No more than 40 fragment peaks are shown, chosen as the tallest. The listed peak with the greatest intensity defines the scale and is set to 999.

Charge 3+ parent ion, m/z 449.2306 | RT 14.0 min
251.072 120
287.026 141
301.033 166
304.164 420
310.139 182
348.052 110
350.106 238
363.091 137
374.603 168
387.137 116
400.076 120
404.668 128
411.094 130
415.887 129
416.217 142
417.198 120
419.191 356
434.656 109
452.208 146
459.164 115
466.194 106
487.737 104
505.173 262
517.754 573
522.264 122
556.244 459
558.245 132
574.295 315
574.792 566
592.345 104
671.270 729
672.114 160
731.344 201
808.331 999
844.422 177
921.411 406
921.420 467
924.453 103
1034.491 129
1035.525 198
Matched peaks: 304.164 (y2), 419.191 (y3), 556.244 (y4), 671.270 (y5), 808.331 (y6), 404.668 (y6²⁺), 921.420 (y7), 1034.491 (y8), 517.754 (y8²⁺), 574.295 (y9²⁺), 452.208 (y7-H2O²⁺)
Best match: TPILLHDHDER
P(correct): 0.99
Modified residues: none; Formula: C58H92N18O19; Explained intensity: 49%; Bond coverage: 8 of 10; Protein: N-acyl-aliphatic-L-amino acid amidohydrolase (ACY1, F1MR63); Residues: 385-395; Organism: Bos taurus; Precursor neutral mass: 1344.670 Da

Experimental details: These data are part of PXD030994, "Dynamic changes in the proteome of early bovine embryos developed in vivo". This sample is of Bos taurus origin. Recorded for this sample: strain: Holstein (donor dams); material: pooled embryos; setting: developed in vivo; time: 8-12 cell stage. Cleavage enzyme: trypsin. Acquisition instrument: timsTOF Pro.